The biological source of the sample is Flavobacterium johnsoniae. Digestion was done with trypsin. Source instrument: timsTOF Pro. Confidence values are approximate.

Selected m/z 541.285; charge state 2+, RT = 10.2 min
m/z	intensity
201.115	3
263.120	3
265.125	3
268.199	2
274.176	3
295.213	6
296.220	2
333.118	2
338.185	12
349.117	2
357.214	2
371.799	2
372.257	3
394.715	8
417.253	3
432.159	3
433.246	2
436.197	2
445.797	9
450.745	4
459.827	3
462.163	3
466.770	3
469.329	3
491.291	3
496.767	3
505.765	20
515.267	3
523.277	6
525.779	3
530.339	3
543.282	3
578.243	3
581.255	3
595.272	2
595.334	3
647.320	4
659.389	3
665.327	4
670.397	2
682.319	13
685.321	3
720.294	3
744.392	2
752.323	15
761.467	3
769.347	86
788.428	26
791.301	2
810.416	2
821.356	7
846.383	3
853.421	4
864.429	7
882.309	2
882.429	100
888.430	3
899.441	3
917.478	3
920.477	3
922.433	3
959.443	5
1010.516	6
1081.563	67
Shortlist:
  AKLSSQEYR (firm, 99%)
Theoretical neutral mass: 1080.5564 Da
Bond coverage: 6 of 8
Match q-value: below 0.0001
Order not fixed by the main ion series: Q6-E7, Y8-R9
Interpreted peaks: 295.213 b3-18, 338.185 y2, 496.767 y8-18(2+), 505.765 y8(2+), 595.272 y4, 682.319 y5, 744.392 b7, 752.323 y6-17, 769.347 y6, 864.429 y7-18, 882.429 y7, 1010.516 y8, 1081.563 precursor